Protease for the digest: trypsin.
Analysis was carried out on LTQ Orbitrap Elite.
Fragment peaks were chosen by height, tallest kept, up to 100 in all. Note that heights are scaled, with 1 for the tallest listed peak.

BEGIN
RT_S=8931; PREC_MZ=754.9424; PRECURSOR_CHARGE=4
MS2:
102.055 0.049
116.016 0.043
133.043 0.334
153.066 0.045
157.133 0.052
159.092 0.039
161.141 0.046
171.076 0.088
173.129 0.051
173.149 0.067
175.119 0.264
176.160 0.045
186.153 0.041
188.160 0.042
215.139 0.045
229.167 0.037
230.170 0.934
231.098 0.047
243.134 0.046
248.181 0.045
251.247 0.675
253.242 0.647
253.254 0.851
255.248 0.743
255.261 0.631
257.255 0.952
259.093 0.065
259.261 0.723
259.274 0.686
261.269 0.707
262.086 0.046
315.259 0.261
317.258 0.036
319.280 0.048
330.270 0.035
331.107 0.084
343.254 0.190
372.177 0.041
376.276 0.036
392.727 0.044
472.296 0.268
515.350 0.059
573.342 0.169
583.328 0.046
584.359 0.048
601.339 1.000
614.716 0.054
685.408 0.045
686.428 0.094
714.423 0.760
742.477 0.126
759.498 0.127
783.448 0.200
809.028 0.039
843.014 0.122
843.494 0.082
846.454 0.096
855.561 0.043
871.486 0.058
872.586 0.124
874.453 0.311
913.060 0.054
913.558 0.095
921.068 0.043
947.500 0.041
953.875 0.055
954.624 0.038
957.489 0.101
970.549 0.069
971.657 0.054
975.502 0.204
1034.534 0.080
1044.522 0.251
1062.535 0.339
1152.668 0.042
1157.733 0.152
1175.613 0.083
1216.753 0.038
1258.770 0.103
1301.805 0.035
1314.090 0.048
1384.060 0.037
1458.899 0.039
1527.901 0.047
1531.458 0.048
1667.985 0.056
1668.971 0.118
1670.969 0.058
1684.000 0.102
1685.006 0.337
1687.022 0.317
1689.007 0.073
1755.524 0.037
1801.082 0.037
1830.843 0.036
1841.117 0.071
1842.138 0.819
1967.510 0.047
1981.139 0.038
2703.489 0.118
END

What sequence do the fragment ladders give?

With m/z 754.9424 and charge 4+, the precursor has a neutral mass of 3015.740 Da.

y ladder as read from the C-terminus, with water plus a proton (19.018) as the base:
y1 175.119: +156.101 = R
y(n) 759.498: +584.379 = a gap, left open
y(n) 872.586: +113.088 = L/I
y(n) 971.657: +99.071 = V
y(n) 1157.733: +186.076 = W
y(n) 1842.138: +684.405 = a gap, left open
Delta mass, final y ion to intact peptide (MH+): 1174.61 = a gap, left open

Reading the b ions from the N-terminus, with a proton (1.007) as the start:
b1 343.254: +342.247 = L/I with the terminal +229.16
b2 472.296: +129.042 = E
b3 601.339: +129.043 = E
b4 714.423: +113.084 = L/I
b5 874.453: +160.030 = C(+57.02)
b6 975.502: +101.049 = T
b7 1062.535: +87.033 = S
b8 1175.613: +113.078 = L/I

These steps get as far as [+229.1629]-LEELC[+57.0215]TSL[684.405 Da]WVL[584.379 Da]R, leaving the gaps open. I and L are not distinguished.

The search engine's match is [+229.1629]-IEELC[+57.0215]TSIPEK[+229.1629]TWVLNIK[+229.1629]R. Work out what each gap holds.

684.405 = PEK[+229.1629]T (calculated 684.401)
584.379 = NIK[+229.1629] (calculated 584.385)
Whole peptide: calculated 3015.740 Da, measured 3015.740.

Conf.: secure
Assignments: 175.119 (y1); 759.498 (y4); 872.586 (y5); 971.657 (y6); 1157.733 (y7); 1842.138 (y11); 614.716 (y11+++); 343.254 (b1); 472.296 (b2); 601.339 (b3); 714.423 (b4); 874.453 (b5); 975.502 (b6); 1062.535 (b7); 1175.613 (b8); 515.350 (y2-NH3); 742.477 (y4-NH3); 855.561 (y5-NH3); 954.624 (y6-NH3); 913.060 (y11-NH3++); 583.328 (b3-H2O); 957.489 (b6-H2O); 1044.522 (b7-H2O); 315.259 (a1); 573.342 (a3); 686.428 (a4); 846.454 (a5); 947.500 (a6); 1034.534 (a7); 372.177 (internal EEL); 584.359 (internal PEK[+229.1629]); 685.408 (internal PEK[+229.1629]T); 871.486 (internal PEK[+229.1629]TW); 970.549 (internal PEK[+229.1629]TWV); 102.055 (immonium E); 133.043 (immonium C(cam)); 159.092 (immonium W); 230.170 (intact tag); 913.558 (y11-NH3++ M+1)